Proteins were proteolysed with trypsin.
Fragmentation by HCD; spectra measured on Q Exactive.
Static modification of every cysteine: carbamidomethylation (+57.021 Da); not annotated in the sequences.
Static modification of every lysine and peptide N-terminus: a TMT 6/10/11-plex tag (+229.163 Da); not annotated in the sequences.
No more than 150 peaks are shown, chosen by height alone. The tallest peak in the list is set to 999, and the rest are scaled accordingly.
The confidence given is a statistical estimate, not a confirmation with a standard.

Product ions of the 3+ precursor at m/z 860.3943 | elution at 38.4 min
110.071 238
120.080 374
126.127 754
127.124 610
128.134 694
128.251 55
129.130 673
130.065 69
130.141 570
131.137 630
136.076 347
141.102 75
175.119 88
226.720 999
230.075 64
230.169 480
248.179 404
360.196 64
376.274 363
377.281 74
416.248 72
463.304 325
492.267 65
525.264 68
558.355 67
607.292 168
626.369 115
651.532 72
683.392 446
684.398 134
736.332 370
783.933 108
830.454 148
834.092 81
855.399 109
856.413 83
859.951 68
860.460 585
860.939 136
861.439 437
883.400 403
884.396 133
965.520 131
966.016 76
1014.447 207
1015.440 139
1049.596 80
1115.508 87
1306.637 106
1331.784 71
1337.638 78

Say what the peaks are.
376.274 -> y1 +K, 463.304 -> y2 +S, 626.369 -> y3 +Y, 683.392 -> y4 +G, 830.454 -> y5 +F, 492.267 -> b2 +FN[Deamidated], 607.292 -> b3 +D, 736.332 -> b4 +E, 883.400 -> b5 +F, 1014.447 -> b6 +M, 1115.508 -> b7 +T, 855.399 -> a5, 230.075 -> internal DN, 120.080 -> imm(F), 136.076 -> imm(Y), 230.169 -> intact tag, 126.127 -> tag reporter, 127.124 -> tag reporter, 128.134 -> tag reporter, 129.130 -> tag reporter, 130.141 -> tag reporter, 131.137 -> tag reporter, 377.281 -> y1 13C, 684.398 -> y4 13C, 856.413 -> a5 13C, 884.396 -> b5 13C, 1015.440 -> b6 13C

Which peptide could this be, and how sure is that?
FN[Deamidated]DEFMTQYDNNFGYSK 0.98

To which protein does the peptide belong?
Glutamate--glyoxylate aminotransferase 1 (GGAT1, Q9LR30), residues 464 to 480.

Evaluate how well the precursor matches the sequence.
Expected m/z 860.3982; deviation -4.5 ppm.

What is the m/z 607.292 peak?
mz=607.292; ion=b3; description=the first 3 residues (FND), charge 1+

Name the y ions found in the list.
y1, y2, y3, y4 and y5.